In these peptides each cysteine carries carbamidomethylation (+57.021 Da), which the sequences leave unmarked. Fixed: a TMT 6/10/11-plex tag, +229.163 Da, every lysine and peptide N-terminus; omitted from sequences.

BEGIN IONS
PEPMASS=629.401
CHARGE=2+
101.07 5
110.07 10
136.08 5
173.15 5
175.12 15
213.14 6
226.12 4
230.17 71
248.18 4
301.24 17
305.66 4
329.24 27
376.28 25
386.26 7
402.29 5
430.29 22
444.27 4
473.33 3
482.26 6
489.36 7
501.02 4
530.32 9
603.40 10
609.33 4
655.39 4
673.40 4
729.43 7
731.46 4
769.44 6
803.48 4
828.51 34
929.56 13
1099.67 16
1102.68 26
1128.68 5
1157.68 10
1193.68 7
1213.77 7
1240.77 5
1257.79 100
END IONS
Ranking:
#1 VTPQNLK (confidence 99%)
Formula: C51[13C]8H102N12[15N]2O15
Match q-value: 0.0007
Protein: Ribosomal protein uL30-like (RPL7L1, Q6DKI1)
Location: 132-138
Protein's organism: Homo sapiens
Neutral mass: 1256.787 Da
Peak assignments:
101.07 imm Q
230.17 tag ion
301.24 a1
329.24 b1
376.28 y1
402.29 a2
430.29 b2
489.36 y2
603.40 y3
655.39 b4
731.46 y4
769.44 b5
828.51 y5
929.56 y6
1257.79 precursor

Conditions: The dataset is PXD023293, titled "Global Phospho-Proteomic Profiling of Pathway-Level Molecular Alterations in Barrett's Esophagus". Sample: Homo sapiens. Sample details: material: esophageal biopsy; multiplexed: Barrett's esophagus, paired adjacent normal and non-Barrett's control biopsies. Protein cleavage by trypsin. The instrument was Q Exactive HF-X. Fragment peaks have been charge-reduced to 1+ wherever their charge could be determined.